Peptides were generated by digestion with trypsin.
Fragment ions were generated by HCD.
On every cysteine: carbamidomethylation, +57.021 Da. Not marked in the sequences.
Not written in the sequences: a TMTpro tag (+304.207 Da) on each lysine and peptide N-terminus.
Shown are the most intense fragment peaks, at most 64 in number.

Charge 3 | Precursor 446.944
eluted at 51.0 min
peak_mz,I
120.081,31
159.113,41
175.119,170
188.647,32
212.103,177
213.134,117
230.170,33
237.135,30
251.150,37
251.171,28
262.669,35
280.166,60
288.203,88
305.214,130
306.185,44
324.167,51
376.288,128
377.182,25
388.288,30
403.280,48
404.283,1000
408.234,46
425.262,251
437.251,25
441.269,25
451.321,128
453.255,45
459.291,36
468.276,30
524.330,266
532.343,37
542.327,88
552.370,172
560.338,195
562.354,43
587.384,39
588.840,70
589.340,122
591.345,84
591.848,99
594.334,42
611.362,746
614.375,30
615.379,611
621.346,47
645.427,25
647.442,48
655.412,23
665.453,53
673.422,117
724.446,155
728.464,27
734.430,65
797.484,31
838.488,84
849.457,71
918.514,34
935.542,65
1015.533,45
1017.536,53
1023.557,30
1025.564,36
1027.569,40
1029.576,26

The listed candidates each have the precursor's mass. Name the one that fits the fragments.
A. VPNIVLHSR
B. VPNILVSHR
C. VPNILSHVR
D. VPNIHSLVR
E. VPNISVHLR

The answer is E, VPNISVHLR. Count of matched b and y ions: 10 for A, 10 for B, 10 for C, 10 for D and 15 for E.

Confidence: 0.99
Labelled peaks: {"y1": 175.119, "y2": 288.203, "y3": 425.262, "y3²⁺": 213.134, "y4": 524.330, "y4²⁺": 262.669, "y5": 611.362, "y5²⁺": 306.185, "y6": 724.446, "y7": 838.488, "y7³⁺": 280.166, "y8": 935.542, "y8²⁺": 468.276, "b1": 404.283, "b3": 615.379, "b4": 728.464, "y3-NH3": 408.234, "y5-NH3": 594.334, "y8-NH3": 918.514, "b5-H2O": 797.484, "a1": 376.288, "a3": 587.384, "precursor-NH3³⁺": 441.269, "int(PN)": 212.103, "int(VH)": 237.135, "int(HL)": 251.150, "int(SVH)": 324.167, "int(ISVH)": 437.251, "whole tag": 305.214}